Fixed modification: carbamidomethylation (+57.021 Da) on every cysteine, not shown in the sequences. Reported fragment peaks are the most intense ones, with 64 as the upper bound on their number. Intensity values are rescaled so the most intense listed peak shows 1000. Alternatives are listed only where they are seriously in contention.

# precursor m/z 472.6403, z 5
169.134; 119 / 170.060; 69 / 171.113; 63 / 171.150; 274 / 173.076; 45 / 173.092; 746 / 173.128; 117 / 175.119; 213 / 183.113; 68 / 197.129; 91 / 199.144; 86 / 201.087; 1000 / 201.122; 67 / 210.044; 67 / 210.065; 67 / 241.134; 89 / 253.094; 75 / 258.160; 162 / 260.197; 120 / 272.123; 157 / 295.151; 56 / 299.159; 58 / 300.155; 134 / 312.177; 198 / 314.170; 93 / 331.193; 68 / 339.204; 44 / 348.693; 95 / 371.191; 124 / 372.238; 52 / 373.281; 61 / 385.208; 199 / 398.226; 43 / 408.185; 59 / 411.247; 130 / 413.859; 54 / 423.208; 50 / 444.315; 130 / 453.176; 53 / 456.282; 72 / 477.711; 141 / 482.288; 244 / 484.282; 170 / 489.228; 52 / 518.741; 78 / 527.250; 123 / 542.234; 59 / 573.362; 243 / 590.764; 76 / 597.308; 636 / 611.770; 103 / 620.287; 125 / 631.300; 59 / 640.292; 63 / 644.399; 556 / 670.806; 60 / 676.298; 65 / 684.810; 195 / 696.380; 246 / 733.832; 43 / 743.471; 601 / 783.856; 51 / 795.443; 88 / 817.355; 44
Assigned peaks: y1 +R (175.119); y2 +H (312.177); y3 +V (411.247); y4 +A (482.288); y5 +D (597.308); y5++ (299.159); y6 +V (696.380); y6++ (348.693); y7 +V (795.443); y7++ (398.226); y9+++ +PV (331.193); b3 +WVH (423.208); b8++ (527.250); b10++ +AD (620.287); b10+++ (413.859); b11++ +E (684.810); b12+++ +P (489.228); y2-NH3 (295.151); b8-NH3++ (518.741); b10-NH3++ (611.770); b11-NH3++ (676.298); a2 (258.160); internal VVD (314.170); internal VVDA (385.208); internal HADE (453.176)
Candidate: WVHDQHLHADEPVVVDAVHR
Estimated confidence: almost certain
Mods: none
Molecular formula: C105H155N33O30
Calculated mass: 2358.1618 Da
Error: +1.4 ppm
Explained intensity: 36%
Bonds covered: 12 of 19
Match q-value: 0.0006
Source protein: NADH dehydrogenase [ubiquinone] 1 beta subcomplex subunit 6 (ndub-6, Q23597)
Taxon: Caenorhabditis elegans
Probably co-isolated: AEVAEALIK [z=2] - b2 (201.087); y2 (260.197); b3 (300.155); b4 (371.191); y3 (373.281); y4 (444.315); y5 (573.362); y6 (644.399); y7 (743.471)

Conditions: Organisms in this study: Caenorhabditis elegans and Homo sapiens. For digestion, trypsin was used. Acquisition: HCD on Q Exactive HF.